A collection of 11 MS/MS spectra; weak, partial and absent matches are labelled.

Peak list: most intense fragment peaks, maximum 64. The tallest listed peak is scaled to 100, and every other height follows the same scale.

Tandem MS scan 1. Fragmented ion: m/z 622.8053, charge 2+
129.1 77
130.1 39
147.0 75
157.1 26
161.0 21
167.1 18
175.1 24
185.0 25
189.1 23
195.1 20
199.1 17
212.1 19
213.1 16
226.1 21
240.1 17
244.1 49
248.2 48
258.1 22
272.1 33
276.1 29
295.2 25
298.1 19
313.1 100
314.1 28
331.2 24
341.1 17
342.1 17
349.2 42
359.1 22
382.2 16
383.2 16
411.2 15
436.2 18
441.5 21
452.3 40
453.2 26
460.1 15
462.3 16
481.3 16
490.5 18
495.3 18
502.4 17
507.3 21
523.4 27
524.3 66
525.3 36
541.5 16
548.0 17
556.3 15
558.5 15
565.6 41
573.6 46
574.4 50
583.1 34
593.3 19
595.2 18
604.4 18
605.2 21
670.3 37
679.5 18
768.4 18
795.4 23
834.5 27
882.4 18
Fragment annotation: [(147.0, "y1"), (248.2, "y2"), (349.2, "y3"), (834.5, "y7"), (244.1, "b2"), (411.2, "b3"), (768.4, "b6"), (331.2, "y3-H2O"), (452.3, "y8-H3PO4++"), (226.1, "b2-H2O"), (313.1, "b3-H3PO4"), (523.4, "b5-H3PO4"), (670.3, "b6-H3PO4"), (593.3, "a5"), (129.1, "a1 or y1-H2O"), (573.6, "p-H3PO4++")]
Likeliest peptide: RSS(+79.97)PIFQTTK
Probability: 0.95
Competing matches: RS(+79.97)SPIFQTTK, probability 0.05
These differ only in where the modification sits.

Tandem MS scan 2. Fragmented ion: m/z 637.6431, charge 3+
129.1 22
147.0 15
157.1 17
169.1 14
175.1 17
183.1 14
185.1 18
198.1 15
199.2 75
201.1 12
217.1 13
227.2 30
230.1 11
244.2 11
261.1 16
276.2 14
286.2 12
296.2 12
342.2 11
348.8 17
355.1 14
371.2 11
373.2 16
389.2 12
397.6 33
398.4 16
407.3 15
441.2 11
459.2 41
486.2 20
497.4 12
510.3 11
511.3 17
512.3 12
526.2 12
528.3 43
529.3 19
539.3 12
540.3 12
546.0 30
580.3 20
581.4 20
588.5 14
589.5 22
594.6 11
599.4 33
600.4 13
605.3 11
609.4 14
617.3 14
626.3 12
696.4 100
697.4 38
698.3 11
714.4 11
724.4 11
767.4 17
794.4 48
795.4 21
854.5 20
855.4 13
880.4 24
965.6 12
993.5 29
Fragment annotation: [(147.0, "y1"), (261.1, "y2"), (459.2, "y4"), (626.3, "y5"), (794.4, "y7"), (397.6, "y7++"), (227.2, "b2"), (342.2, "b3"), (617.3, "b6"), (129.1, "y1-H2O"), (244.2, "y2-NH3"), (441.2, "y4-H2O"), (528.3, "y5-H3PO4"), (696.4, "y7-H3PO4"), (767.4, "y8-H3PO4"), (854.5, "y9-H3PO4"), (199.2, "a2"), (605.3, "p-H3PO4+++"), (529.3, "y5-H3PO4 iso1"), (795.4, "y7 iso1"), (855.4, "y9-H3PO4 iso1")]
Likeliest peptide: ILDTSSLTQSAPAS(+79.97)PTNK
Probability: 0.95
Competing matches: nothing close

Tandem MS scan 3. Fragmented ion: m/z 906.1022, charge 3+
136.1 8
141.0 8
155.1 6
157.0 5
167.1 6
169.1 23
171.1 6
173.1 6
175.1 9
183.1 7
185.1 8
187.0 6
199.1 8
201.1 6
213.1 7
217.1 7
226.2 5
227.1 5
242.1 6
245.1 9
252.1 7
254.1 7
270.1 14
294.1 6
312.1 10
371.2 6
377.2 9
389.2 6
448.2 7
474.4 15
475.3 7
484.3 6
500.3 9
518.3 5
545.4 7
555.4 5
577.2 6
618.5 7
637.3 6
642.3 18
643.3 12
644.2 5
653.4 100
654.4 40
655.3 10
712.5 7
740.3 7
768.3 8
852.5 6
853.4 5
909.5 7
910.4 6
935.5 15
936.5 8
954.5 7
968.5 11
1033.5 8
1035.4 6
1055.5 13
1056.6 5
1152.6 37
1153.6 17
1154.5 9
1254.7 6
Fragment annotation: nothing assigned
Likeliest peptide: no reliable match

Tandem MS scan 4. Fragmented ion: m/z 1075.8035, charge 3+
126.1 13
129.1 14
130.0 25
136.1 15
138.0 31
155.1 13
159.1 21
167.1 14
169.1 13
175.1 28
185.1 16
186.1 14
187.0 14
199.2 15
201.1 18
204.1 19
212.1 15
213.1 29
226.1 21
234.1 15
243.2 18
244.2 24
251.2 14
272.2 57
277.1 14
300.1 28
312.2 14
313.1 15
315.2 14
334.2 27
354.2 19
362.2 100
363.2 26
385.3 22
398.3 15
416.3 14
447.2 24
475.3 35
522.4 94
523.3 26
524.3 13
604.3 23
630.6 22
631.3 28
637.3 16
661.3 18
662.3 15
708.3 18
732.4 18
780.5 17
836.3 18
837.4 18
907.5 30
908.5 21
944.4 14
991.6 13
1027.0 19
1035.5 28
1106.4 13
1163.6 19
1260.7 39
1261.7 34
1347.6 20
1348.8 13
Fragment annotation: nothing assigned
Likeliest peptide: unassigned

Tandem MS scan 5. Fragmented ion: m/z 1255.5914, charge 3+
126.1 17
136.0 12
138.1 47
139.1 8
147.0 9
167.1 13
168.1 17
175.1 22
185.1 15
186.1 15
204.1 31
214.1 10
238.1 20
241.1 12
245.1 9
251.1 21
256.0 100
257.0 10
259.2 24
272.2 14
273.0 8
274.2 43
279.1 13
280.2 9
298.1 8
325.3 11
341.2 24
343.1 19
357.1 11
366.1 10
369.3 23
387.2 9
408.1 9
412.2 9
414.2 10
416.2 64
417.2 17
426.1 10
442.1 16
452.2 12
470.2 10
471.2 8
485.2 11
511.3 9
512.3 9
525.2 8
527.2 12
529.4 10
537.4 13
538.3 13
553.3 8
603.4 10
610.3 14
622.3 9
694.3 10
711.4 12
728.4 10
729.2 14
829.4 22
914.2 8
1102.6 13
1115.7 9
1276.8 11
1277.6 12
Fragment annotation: nothing assigned
Likeliest peptide: unidentified

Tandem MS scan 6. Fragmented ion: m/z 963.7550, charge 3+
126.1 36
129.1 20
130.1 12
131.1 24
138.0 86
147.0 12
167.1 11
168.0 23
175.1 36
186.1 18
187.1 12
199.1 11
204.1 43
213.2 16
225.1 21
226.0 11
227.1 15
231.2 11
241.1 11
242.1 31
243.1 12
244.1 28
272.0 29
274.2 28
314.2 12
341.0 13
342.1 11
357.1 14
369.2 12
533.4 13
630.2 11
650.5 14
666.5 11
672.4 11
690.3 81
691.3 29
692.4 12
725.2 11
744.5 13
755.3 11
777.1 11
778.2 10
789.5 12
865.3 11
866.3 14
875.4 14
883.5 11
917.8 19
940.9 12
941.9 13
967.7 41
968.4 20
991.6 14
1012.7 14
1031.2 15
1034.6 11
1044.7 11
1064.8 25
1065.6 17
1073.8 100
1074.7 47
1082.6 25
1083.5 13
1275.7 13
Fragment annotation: nothing assigned
Likeliest peptide: no confident match

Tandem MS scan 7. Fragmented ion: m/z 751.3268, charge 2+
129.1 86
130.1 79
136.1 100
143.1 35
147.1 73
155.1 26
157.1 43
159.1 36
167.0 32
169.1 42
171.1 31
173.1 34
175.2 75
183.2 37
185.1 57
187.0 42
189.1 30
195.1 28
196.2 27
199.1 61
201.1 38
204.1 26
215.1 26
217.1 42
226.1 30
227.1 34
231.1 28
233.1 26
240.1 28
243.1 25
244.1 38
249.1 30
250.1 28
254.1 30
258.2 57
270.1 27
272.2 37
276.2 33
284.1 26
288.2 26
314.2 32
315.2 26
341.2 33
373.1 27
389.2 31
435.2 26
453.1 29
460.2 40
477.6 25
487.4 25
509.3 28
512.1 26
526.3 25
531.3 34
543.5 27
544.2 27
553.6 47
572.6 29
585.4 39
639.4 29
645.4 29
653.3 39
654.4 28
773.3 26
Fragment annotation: [(147.1, "y1"), (276.2, "y2"), (389.2, "y3"), (460.2, "y4"), (531.3, "y5"), (773.3, "y7"), (509.3, "y9++"), (217.1, "b2"), (129.1, "y1-H2O"), (199.1, "b2-H2O"), (189.1, "a2")]
Likeliest peptide: DTTS(+79.97)PM(+15.99)ELAALEK
Probability: 0.95
Competing matches: nothing close

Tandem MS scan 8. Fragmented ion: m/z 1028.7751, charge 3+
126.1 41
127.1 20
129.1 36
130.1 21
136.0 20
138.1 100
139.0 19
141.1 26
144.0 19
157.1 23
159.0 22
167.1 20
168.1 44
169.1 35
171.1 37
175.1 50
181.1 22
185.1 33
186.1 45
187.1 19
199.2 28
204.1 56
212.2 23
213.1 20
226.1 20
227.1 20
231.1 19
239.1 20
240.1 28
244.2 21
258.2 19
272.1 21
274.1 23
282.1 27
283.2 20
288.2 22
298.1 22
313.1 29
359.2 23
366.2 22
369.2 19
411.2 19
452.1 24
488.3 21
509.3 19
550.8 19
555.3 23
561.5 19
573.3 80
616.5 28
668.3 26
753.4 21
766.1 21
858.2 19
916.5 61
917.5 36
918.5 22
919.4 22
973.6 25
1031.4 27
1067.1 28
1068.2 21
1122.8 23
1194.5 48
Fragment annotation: nothing assigned
Likeliest peptide: unknown

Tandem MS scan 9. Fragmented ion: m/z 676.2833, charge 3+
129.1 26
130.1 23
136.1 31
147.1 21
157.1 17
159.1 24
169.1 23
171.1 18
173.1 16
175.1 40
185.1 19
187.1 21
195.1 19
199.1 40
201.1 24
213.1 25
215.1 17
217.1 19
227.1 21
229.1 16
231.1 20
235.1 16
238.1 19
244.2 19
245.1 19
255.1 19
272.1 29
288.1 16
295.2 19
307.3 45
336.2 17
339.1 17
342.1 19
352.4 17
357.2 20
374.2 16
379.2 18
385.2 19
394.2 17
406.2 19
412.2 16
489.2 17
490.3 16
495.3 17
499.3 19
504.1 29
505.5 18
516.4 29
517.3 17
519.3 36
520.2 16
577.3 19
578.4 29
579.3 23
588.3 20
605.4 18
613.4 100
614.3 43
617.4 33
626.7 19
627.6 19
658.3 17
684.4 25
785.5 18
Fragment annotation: [(175.1, "y1"), (272.1, "y2"), (385.2, "y3"), (516.4, "y4"), (613.4, "y5"), (307.3, "y5++"), (684.4, "y6"), (231.1, "b2"), (489.2, "b4"), (157.1, "y1-H2O"), (213.1, "b2-H2O"), (785.5, "y7 or y15-H3PO4++"), (614.3, "y5 iso1")]
Likeliest peptide: ETEEDEGVAS(+79.97)DTAPMLPR
Probability: 0.80
Competing matches: ETEEDEGVASDT(+79.97)APMLPR, probability 0.10; ET(+79.97)EEDEGVASDTAPMLPR, probability 0.05
These differ only in where the modification sits.

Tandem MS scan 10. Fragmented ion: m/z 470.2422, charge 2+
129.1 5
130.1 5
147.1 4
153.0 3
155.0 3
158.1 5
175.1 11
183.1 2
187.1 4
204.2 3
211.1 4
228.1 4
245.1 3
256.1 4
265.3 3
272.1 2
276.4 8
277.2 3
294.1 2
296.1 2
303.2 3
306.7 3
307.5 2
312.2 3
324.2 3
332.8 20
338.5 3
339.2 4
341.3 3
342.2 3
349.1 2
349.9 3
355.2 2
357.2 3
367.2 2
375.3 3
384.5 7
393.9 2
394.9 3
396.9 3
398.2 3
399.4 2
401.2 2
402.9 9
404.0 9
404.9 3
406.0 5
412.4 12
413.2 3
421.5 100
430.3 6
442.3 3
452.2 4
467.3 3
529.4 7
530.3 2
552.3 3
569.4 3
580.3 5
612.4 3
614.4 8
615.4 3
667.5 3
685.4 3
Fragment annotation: [(175.1, "y1"), (228.1, "b2"), (341.3, "b3"), (614.4, "y6-H3PO4"), (685.4, "y7-H3PO4"), (211.1, "b2-NH3"), (324.2, "b3-NH3"), (580.3, "b6-H3PO4"), (667.5, "b7-H3PO4"), (129.1, "a1"), (421.5, "p-H3PO4++"), (615.4, "y6-H3PO4 iso1")]
Likeliest peptide: RAIS(+79.97)VASR
Probability: 0.85
Competing matches: RAISVAS(+79.97)R, probability 0.15
These differ only in where the modification sits.

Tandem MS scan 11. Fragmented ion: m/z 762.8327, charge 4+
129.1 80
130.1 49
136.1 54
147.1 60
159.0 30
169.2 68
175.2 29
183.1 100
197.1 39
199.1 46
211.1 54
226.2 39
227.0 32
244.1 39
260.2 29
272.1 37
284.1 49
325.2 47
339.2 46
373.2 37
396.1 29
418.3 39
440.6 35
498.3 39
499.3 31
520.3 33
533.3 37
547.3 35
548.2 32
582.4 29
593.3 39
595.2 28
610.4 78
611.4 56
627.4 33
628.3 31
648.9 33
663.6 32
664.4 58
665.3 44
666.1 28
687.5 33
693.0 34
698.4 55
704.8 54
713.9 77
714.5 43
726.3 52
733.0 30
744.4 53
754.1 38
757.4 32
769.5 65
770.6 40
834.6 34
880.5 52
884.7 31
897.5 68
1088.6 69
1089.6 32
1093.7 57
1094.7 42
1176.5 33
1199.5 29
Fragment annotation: [(147.1, "y1"), (284.1, "y2"), (498.3, "y4"), (627.4, "y5"), (698.4, "y6"), (769.5, "y7"), (897.5, "y8"), (1093.7, "y10"), (595.2, "y17+++"), (129.1, "y1-H2O"), (260.2, "b4-H2O++"), (693.0, "b13-H3PO4++"), (757.4, "b14-H3PO4++"), (136.1, "imm. Y"), (770.6, "y7 iso1"), (1094.7, "y10 iso1")]
Likeliest peptide: T(+79.97)PEEHGLYDGSTDEESGAPVQAAETLHK
Probability: 0.35
Competing matches: TPEEHGLYDGS(+79.97)TDEESGAPVQAAETLHK, probability 0.25; TPEEHGLYDGST(+79.97)DEESGAPVQAAETLHK, probability 0.20; TPEEHGLY(+79.97)DGSTDEESGAPVQAAETLHK, probability 0.15
These differ only in where the modification sits.

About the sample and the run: The sample was taken from Mus musculus. Data were collected on Orbitrap Fusion Lumos. MS2 resolution: low (0.5 m/z tolerance).